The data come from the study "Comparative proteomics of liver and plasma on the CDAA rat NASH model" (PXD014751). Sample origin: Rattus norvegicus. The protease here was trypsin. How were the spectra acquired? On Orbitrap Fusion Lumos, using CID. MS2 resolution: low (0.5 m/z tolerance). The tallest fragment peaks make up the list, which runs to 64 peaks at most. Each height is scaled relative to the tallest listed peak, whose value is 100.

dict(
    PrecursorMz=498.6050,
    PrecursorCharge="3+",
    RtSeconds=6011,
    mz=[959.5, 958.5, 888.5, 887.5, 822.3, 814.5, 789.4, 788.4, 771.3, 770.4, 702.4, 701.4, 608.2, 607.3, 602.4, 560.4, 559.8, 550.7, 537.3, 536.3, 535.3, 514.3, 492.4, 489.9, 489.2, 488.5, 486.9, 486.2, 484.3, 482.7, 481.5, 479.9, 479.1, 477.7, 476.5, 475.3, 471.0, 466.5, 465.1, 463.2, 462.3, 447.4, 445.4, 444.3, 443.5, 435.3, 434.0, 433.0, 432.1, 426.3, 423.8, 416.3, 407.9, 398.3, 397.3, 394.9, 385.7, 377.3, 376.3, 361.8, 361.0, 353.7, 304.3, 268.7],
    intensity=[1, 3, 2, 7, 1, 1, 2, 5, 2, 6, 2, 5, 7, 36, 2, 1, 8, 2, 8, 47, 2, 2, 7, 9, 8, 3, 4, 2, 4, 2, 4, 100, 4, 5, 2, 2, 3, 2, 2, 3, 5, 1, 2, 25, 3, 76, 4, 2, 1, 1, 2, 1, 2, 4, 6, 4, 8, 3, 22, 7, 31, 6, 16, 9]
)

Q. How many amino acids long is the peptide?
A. 10 residues in total.

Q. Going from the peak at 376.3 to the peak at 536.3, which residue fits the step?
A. The spacing comes out at 160.0. That corresponds to cysteine (C) with carbamidomethylation, residue mass 160.0.

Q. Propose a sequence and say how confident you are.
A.
1. (+229.16)-GGEEVSVAC(+57.02)K(+229.16) [99%]

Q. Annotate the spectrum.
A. 268.7 (y2++), 304.3 (y3++), 353.7 (y4++), 376.3 (y1+), 377.3 (y1+ isotope), 394.9 (b6++), 397.3 (y5++), 435.3 (b7-H2O++), 444.3 (b7++), 479.9 (b8++), 536.3 (y2+), 537.3 (y2+ isotope), 559.8 (b9++), 607.3 (y3+), 608.2 (y3+ isotope), 701.4 (b5+), 702.4 (b5+ isotope), 770.4 (b6-H2O+), 771.3 (b6-H2O+ isotope), 788.4 (b6+), 789.4 (b6+ isotope), 887.5 (b7+), 888.5 (b7+ isotope), 958.5 (b8+), 959.5 (b8+ isotope)